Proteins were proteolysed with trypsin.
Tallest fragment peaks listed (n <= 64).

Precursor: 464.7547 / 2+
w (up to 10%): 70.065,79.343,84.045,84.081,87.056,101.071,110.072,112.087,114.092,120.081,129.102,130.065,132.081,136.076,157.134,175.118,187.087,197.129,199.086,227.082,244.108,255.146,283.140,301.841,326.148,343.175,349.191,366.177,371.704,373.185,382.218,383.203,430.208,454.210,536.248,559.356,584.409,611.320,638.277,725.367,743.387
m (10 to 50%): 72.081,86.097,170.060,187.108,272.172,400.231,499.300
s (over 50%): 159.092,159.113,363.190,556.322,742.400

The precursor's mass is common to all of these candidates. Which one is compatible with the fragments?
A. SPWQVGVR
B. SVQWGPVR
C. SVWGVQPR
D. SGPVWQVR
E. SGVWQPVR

SVWGVQPR (C). The number of matched b and y ions is 1 for A, 4 for B, 10 for C, 1 for D and 3 for E.

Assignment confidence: 99%
Labelled peaks:
y1 +R 175.118
y2 +P 272.172
y3 +Q 400.231
y4 +V 499.300
y5 +G 556.322
y6 +W 742.400
y6^2 371.704
b2 +SV 187.108
b3 +W 373.185
b4 +G 430.208
y2-NH3 255.146
y3-H2O 382.218
y3-NH3 383.203
y6-NH3 725.367
y6-NH3^2 363.190
a2 159.113
WG internal 244.108
VWG internal 343.175
immonium P 70.065
immonium V 72.081
immonium Q-NH3 84.045
immonium Q 101.071
immonium R-NH3 112.087
immonium W 159.092